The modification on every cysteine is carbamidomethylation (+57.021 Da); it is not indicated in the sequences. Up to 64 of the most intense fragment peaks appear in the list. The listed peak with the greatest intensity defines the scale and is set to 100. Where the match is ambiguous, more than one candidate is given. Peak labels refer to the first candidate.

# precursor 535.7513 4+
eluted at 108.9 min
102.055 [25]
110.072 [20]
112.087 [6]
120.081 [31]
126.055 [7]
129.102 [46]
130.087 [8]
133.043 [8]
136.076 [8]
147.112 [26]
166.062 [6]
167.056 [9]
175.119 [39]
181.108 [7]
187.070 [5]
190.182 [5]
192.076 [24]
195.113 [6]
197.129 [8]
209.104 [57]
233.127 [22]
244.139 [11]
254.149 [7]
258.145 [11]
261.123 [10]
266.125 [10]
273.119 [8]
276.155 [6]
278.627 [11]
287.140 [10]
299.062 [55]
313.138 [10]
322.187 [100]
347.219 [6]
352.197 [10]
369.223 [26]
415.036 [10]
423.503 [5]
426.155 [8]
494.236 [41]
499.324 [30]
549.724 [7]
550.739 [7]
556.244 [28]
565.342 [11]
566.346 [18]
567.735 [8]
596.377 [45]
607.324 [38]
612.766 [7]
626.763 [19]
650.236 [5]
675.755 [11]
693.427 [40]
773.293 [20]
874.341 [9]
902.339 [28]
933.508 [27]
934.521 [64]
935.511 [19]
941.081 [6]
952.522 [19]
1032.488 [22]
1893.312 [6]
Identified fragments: 147.112 y1 +K, 499.324 y5, 596.377 y6 +P, 693.427 y7 +P, 347.219 y7(2+), 209.104 b2 +AH, 266.125 b3 +G, 426.155 b4 +C, 675.755 b12(2+), 129.102 y1-H2O, 130.087 y1-NH3, 626.763 b12-H3PO4(2+), 181.108 a2, 254.149 internal PVG, 110.072 immonium H, 112.087 immonium R-NH3, 120.081 immonium F, 133.043 immonium C(cam)
Suggested sequence: AHGCFQDGRS[Phospho]PGPPPPVGVK
Confidence: fairly high, 90%
Alternatives: none in contention
Calculated monoisotopic mass: 2138.9721 Da | Mass error: +1.9 ppm | Intensity explained: 31% | Bonds covered: 8 of 19 | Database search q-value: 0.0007 | Source protein: Probable E3 ubiquitin-protein ligase IRF2BPL (IRF2BPL, Q9H1B7) | Location: 60-79 | Observed mass: 2138.976 Da | Order not shown by the fragments: A1-H2, F5-G12, P16-V19

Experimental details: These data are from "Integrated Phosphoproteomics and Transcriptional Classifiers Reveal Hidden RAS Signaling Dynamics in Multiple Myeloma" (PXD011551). The sample was obtained from Homo sapiens. Cells lysed in guanidine HCl, trypsin digested, desalted on C18, phosphopeptides enriched by Fe3+-IMAC; nanoLC 3.5 h gradient on C18, Q Exactive Plus, data-dependent HCD, label-free. Sample conditions: health: multiple myeloma; strain: MM.1S; extract: phosphopeptide enrichment (Fe3+-IMAC). enzyme=trypsin. MS2 spectra: HCD, acquired on Q Exactive Plus.